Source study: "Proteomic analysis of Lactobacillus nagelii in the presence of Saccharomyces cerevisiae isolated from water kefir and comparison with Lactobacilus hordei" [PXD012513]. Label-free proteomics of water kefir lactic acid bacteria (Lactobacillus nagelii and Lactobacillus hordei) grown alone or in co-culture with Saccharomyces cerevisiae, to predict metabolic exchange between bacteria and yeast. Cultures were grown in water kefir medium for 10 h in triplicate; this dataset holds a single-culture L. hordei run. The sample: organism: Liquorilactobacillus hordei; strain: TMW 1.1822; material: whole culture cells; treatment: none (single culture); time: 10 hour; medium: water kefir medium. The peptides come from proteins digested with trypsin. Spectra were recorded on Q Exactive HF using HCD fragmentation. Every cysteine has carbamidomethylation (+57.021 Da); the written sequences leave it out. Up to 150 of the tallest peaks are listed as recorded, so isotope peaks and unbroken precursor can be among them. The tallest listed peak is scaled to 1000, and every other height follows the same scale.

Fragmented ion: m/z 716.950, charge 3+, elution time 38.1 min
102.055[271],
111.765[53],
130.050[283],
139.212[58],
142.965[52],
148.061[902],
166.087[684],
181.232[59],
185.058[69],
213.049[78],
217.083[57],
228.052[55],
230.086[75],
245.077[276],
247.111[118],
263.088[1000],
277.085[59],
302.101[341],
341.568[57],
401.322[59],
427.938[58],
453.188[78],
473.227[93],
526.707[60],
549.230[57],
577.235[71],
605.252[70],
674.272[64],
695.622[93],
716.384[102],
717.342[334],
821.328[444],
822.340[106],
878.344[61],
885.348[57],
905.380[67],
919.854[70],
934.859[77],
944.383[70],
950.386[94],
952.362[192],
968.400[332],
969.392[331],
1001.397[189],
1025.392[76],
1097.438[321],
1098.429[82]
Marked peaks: y1 +E at 148.061, y2 +D at 263.088, y7 at 821.328, y8 +F at 968.400, y9 +E at 1097.438, y9++ at 549.230, y17++ at 1025.392, b2 +VM(ox) at 247.111, b5 +DKD at 605.252, b8 +GNE at 905.380, b8++ at 453.188, b9++ +M(ox) at 526.707, b17++ at 1001.397, y1-H2O at 130.050, y2-H2O at 245.077, y6-H2O at 674.272, y8-H2O at 950.386, y15-H2O++ at 885.348, precursor-CH4SO+++ at 695.622, internal EM(ox) at 277.085, immonium E at 102.055
ID: VM(ox)DKDGNEM(ox)EFERDSADE
P(correct): 99%
Formula: C84H129N23O39S2; Backbone bonds with an ion: 9 of 17; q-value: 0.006; Neutral mass: 2147.828 Da